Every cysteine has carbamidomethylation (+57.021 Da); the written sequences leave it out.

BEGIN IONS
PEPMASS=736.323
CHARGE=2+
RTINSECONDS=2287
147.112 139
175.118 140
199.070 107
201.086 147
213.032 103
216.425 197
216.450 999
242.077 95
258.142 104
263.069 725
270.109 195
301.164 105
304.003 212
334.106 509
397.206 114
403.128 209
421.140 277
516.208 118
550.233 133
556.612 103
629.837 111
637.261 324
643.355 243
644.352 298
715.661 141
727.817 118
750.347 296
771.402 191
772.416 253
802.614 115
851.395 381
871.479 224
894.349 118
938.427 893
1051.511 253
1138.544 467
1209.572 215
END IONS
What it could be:
1. M(ox)DASLSTLSNCEK: 99%
PTMs: oxidation on M1
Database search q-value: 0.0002
Labelled peaks:
147.112	y1
199.070	b2-CH4SO
258.142	y2-H2O
263.069	b2
270.109	b3-CH4SO
334.106	b3
403.128	b4-H2O
421.140	b4
516.208	b5-H2O
550.233	y4
637.261	y5
727.817	precursor-NH3++
750.347	y6
851.395	y7
938.427	y8
1051.511	y9
1138.544	y10
1209.572	y11

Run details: This one is from Bos taurus. Sample conditions: material: hypothalamic arcuate nucleus. Digested with trypsin. Run on Q Exactive HF, fragmented with HCD.